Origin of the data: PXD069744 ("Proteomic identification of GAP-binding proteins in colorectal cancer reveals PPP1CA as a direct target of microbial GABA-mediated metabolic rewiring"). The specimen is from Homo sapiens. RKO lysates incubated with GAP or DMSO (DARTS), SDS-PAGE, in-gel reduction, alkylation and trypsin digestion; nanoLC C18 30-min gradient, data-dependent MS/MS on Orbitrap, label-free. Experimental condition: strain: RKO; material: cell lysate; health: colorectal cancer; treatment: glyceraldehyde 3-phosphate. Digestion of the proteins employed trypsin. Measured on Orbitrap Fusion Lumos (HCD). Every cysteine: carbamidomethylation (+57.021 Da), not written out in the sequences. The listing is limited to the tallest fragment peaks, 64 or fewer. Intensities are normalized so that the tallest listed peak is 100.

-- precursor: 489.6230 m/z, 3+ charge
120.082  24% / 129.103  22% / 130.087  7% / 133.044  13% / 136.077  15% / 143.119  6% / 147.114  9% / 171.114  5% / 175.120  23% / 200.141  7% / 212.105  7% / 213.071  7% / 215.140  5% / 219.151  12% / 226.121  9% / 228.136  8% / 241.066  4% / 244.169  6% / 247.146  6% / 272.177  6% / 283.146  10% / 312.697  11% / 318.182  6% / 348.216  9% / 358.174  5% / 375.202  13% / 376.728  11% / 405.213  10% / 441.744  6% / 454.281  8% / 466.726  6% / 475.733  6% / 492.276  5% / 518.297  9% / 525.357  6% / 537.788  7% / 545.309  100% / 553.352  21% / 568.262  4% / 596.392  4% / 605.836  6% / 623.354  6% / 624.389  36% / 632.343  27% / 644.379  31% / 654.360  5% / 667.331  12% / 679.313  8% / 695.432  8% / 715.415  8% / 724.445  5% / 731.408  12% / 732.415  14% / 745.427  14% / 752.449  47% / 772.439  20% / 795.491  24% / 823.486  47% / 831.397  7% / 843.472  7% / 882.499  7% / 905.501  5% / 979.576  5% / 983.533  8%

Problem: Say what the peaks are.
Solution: VA-CO internal = 143.119, VA internal = 171.114, y1 = 175.120, GAV internal = 228.136, b6 2+ = 312.697, b7 2+ = 348.216, y3-NH3 = 358.174, y3 = 375.202, b8 2+ = 376.728, b4 = 454.281, a5 = 525.357, y5 = 545.309, b5 = 553.352, a6 = 596.392, b6 = 624.389, y6 = 644.379, b7 = 695.432, y7 = 715.415, b8 = 752.449, y8 = 772.439, a9 = 795.491, b9 = 823.486, y9 = 843.472, b11 = 979.576

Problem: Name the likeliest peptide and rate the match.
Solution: TRPVVAAGAVGLAQ[Deamidated]R (98%)